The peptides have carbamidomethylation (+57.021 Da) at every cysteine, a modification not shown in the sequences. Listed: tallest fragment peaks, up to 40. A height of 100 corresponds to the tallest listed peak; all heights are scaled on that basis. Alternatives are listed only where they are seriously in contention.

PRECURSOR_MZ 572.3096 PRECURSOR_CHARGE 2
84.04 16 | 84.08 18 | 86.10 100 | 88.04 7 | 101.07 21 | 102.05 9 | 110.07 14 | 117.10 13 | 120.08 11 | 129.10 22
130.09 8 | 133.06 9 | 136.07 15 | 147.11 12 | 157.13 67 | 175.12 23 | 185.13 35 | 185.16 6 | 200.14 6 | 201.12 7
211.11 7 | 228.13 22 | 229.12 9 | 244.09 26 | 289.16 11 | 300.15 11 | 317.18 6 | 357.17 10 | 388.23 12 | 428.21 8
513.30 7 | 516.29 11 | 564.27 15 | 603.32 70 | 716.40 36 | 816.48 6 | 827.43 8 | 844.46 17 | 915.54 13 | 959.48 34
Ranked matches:
#1 ALDQLSQVNR	very strong, 99%
Chemical formula: C47H82N16O17
Calculated monoisotopic mass: 1142.6044 Da
Precursor mass error: +0.2 ppm
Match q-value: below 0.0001
Species: Sparus aurata
Residues whose order the peaks leave open: A1-L2
Peak assignments: 175.12 y1+; 289.16 y2+; 388.23 y3+; 516.29 y4+; 603.32 y5+; 716.40 y6+; 844.46 y7+; 959.48 y8+; 185.13 b2+; 300.15 b3+; 428.21 b4+; 827.43 y7-NH3+; 157.13 a2+; 200.14 internal-QV-CO; 201.12 internal-LS; 228.13 internal-QV; 229.12 internal-LD; 244.09 internal-DQ; 357.17 internal-LDQ; 84.04 immonium Q-NH3; 86.10 immonium L/I; 88.04 immonium D; 101.07 immonium Q

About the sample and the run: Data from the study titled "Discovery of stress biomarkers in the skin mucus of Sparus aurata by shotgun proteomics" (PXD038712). Sampled organism(s): Sparus aurata. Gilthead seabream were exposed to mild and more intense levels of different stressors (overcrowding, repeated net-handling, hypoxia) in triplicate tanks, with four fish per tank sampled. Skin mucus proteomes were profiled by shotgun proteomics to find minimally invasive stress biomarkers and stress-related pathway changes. Experimental condition: material: skin mucus; treatment: hypoxia. Peptides were produced with trypsin as the protease. Instrument = Q Exactive.